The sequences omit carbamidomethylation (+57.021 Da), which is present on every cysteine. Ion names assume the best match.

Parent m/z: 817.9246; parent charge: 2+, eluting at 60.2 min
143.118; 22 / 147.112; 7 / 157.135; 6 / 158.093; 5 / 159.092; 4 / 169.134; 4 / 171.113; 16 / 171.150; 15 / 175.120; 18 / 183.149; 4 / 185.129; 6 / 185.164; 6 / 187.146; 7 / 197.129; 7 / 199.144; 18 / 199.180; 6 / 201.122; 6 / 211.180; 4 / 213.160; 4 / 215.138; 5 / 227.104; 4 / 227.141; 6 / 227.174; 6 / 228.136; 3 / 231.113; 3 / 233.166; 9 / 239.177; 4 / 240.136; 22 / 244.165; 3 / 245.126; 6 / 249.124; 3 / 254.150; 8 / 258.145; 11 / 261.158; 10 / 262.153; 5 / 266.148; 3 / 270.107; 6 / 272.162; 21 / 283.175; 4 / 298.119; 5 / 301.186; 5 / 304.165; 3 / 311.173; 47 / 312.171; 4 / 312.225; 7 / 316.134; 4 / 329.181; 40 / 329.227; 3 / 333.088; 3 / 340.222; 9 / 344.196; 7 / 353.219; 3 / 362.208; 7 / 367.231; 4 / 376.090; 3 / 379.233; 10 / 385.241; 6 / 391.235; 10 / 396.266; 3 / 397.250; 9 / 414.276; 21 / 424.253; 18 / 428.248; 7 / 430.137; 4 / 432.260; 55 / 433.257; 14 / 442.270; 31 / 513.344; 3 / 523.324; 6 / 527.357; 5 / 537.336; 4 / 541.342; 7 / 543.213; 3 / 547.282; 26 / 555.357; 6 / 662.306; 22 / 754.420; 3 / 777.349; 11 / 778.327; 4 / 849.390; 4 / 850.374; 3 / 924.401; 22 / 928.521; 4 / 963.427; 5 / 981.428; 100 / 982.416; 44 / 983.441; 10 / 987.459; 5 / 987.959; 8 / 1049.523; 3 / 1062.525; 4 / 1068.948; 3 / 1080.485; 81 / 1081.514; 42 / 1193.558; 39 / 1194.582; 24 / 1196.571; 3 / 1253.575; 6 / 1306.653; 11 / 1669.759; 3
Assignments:
981.428: y9
1080.485: y10
432.260: y4
311.173: b4-H2O
329.181: b4
1193.558: y11
442.270: b5
547.282: y5
924.401: y8
240.136: b3-H2O
143.118: a2
662.306: y6
272.162: ISA internal
175.120: y1
424.253: b5-H2O
171.113: b2
1306.653: y12
777.349: y7
258.145: b3
254.150: ISA-H2O internal
185.129: AL internal
185.164: IV-CO internal
201.122: IS internal
555.357: b6
199.180: LI-CO internal
245.126: y2-NH3
227.174: LI internal
157.135: AL-CO internal
301.186: a4
262.153: y2
158.093: y1-NH3
527.357: a6
963.427: y9-H2O
537.336: b6-H2O
213.160: IV internal
304.165: VGF internal
Hits:
#1 GISALIVGFDDDGISR | confident
Formula: C71H115N19O25
Error: +2.1 ppm
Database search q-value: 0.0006
Source protein: Proteasome subunit alpha-type 8 (PSMA8, Q8TAA3)
Measured neutral mass: 1633.835 Da
Peptide ends: one end was not made by the enzyme

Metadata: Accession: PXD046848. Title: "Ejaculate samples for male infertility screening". The biological material was derived from Homo sapiens. The sample: material: spermatozoa; clinical group: healthy normozoospermic fertile. Enzymatic digestion was performed using trypsin. The instrument used was Q Exactive HF.